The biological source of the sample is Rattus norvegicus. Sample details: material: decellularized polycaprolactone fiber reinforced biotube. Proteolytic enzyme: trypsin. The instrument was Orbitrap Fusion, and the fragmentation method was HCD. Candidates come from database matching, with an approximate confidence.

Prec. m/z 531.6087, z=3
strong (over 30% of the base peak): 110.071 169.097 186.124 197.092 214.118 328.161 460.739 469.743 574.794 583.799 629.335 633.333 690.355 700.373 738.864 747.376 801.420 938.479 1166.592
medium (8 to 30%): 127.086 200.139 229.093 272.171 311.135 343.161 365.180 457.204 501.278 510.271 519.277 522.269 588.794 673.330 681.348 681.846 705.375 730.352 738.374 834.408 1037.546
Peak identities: 272.171 is y2 +PR, 501.278 is y4 +TQ, 629.335 is y5 +Q, 700.373 is y6 +A, 801.420 is y7 +T, 938.479 is y8 +H, 469.743 is y8^2, 1037.546 is y9 +V, 519.277 is y9^2, 1166.592 is y10 +E, 583.799 is y10^2, 633.333 is y11^2 +V, 690.355 is y12^2 +N, 747.376 is y13^2 +N, 214.118 is b2 +VN, 328.161 is b3 +N, 460.739 is y8-H2O^2, 510.271 is y9-H2O^2, 574.794 is y10-H2O^2, 681.348 is y12-H2O^2, 681.846 is y12-NH3^2, 738.374 is y13-H2O^2, 738.864 is y13-NH3^2, 197.092 is b2-NH3, 311.135 is b3-NH3, 186.124 is a2, 229.093 is int NN, 343.161 is int NVE, 457.204 is int NNVE, 110.071 is immonium H
Top candidate: VNNVEVHTAQTQPR, almost certain
Mods: none; Formula: C66H109N23O23; Monoisotopic mass: 1591.8067 Da; Precursor error: -1.5 ppm; Intensity explained: 87%; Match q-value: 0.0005; Precursor neutral mass: 1591.804 Da